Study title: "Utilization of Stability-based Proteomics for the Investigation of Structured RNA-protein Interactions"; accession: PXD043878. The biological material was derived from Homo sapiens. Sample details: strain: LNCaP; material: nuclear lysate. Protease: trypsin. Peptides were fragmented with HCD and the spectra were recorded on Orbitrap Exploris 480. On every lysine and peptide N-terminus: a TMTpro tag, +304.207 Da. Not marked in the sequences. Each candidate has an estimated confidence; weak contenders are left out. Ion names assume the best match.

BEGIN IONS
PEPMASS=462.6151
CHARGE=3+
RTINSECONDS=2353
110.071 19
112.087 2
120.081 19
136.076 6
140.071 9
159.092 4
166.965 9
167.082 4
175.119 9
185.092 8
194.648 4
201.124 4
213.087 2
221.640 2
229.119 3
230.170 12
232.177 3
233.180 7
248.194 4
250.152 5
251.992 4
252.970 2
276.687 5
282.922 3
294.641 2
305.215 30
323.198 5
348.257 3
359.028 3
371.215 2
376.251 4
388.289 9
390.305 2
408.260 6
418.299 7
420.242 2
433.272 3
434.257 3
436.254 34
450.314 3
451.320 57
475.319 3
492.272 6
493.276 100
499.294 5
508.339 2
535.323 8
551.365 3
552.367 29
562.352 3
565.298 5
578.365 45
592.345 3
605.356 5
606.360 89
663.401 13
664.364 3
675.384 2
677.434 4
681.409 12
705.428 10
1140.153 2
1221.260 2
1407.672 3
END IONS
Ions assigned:
| m/z | ion |
|---|---|
| 451.320 | y1 |
| 552.367 | y2 |
| 276.687 | y2++ |
| 681.409 | y3 |
| 436.254 | b1 |
| 493.276 | b2 |
| 606.360 | b3 |
| 705.428 | b4 |
| 663.401 | y3-H2O |
| 408.260 | a1 |
| 578.365 | a3 |
| 677.434 | a4 |
| 201.124 | VE-CO internal |
| 229.119 | VE internal |
| 305.215 | tag ion |
First choice: MGLVETK (0.98)
Modifications: only the fixed ones | Intensity explained: 65% | Source protein: Methylglutaconyl-CoA hydratase, mitochondrial (AUH, Q13825) | Protein's organism: Homo sapiens | Observed mass: 1384.823 Da | Order not fixed by the main ion series: none